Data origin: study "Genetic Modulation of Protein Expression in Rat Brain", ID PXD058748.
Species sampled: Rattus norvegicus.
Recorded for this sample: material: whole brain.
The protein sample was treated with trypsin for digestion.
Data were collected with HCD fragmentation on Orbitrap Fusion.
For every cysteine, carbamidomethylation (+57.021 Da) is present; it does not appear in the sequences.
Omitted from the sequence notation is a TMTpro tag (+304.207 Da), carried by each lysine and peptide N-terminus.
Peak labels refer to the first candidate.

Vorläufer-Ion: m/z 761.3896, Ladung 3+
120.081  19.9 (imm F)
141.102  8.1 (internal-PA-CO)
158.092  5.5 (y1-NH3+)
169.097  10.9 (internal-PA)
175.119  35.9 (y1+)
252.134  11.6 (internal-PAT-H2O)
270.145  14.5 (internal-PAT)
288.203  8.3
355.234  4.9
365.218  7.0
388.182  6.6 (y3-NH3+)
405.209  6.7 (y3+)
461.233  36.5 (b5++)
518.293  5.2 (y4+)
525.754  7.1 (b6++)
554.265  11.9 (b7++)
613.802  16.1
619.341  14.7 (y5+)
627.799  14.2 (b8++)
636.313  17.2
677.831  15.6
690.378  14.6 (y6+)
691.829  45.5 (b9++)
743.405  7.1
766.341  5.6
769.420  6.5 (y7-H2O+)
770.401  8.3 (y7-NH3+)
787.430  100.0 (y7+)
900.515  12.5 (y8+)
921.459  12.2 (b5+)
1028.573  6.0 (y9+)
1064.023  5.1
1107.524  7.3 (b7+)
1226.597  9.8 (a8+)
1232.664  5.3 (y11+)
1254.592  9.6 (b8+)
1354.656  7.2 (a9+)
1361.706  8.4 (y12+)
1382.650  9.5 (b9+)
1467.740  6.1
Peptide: REESDEGFQIPATITER
Match confidence: high
Monoisotopic mass: 2281.1511 Da; Error: -1.8 ppm; Intensity explained: 84%; Backbone bonds with an ion: 11 of 16; Source protein: Serine/threonine-protein kinase DCLK1 (Dclk1, A0A8I5ZWQ8); Species: Rattus norvegicus; Precursor neutral mass: 2281.147 Da